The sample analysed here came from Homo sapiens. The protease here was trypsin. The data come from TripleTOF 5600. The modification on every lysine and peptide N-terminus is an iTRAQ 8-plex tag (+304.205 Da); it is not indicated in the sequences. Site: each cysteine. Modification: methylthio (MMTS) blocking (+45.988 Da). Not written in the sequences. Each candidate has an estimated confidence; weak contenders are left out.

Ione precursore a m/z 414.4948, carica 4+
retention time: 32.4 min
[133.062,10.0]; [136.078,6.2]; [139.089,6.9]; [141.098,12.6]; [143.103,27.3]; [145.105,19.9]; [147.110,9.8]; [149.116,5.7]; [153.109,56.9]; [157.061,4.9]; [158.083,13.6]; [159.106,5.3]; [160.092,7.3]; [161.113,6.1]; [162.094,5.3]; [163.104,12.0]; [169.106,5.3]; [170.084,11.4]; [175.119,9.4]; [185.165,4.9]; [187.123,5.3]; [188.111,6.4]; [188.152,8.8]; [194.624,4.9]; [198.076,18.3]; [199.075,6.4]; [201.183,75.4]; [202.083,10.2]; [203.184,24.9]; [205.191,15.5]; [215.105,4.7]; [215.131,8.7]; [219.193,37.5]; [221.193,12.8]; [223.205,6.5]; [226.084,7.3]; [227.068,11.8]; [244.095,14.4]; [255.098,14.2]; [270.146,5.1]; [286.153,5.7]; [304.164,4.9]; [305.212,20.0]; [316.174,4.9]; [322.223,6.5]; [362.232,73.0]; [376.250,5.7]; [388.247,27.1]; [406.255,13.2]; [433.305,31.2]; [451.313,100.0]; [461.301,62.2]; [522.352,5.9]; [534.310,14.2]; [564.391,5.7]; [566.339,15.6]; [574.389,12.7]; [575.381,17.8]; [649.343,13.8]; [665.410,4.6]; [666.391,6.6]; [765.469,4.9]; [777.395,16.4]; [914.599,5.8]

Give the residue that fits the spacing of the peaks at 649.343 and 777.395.
Observed 128.052, residue mass 128.059, matched to glutamine (Q).

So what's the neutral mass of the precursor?
That works out to 1653.950 Da: (m/z − 1.00728) × 4.

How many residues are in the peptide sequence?
It contains 9 residues.

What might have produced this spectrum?
TQDQISNIK (prob. 99%)

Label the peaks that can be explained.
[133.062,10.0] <n/a>; [136.078,6.2] <n/a>; [139.089,6.9] <n/a>; [141.098,12.6] <n/a>; [143.103,27.3] <n/a>; [145.105,19.9] <n/a>; [147.110,9.8] <n/a>; [149.116,5.7] <n/a>; [153.109,56.9] <n/a>; [157.061,4.9] <n/a>; [158.083,13.6] <n/a>; [159.106,5.3] <n/a>; [160.092,7.3] <n/a>; [161.113,6.1] <n/a>; [162.094,5.3] <n/a>; [163.104,12.0] <n/a>; [169.106,5.3] <n/a>; [170.084,11.4] <n/a>; [175.119,9.4] <n/a>; [185.165,4.9] <n/a>; [187.123,5.3] <n/a>; [188.111,6.4] <n/a>; [188.152,8.8] <n/a>; [194.624,4.9] <n/a>; [198.076,18.3] <n/a>; [199.075,6.4] <n/a>; [201.183,75.4] <n/a>; [202.083,10.2] <n/a>; [203.184,24.9] <n/a>; [205.191,15.5] <n/a>; [215.105,4.7] <n/a>; [215.131,8.7] <n/a>; [219.193,37.5] <n/a>; [221.193,12.8] <n/a>; [223.205,6.5] <n/a>; [226.084,7.3] <n/a>; [227.068,11.8] <n/a>; [244.095,14.4] <n/a>; [255.098,14.2] <n/a>; [270.146,5.1] <n/a>; [286.153,5.7] <n/a>; [304.164,4.9] <n/a>; [305.212,20.0] <tag ion>; [316.174,4.9] <n/a>; [322.223,6.5] <n/a>; [362.232,73.0] <n/a>; [376.250,5.7] <n/a>; [388.247,27.1] <n/a>; [406.255,13.2] <b1>; [433.305,31.2] <y1-H2O>; [451.313,100.0] <y1>; [461.301,62.2] <n/a>; [522.352,5.9] <n/a>; [534.310,14.2] <b2>; [564.391,5.7] <y2>; [566.339,15.6] <n/a>; [574.389,12.7] <n/a>; [575.381,17.8] <n/a>; [649.343,13.8] <b3>; [665.410,4.6] <n/a>; [666.391,6.6] <n/a>; [765.469,4.9] <y4>; [777.395,16.4] <b4>; [914.599,5.8] <n/a>

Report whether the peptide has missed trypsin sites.
It has none.

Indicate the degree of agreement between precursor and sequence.
-0.6 ppm, based on a calculated m/z of 414.4951.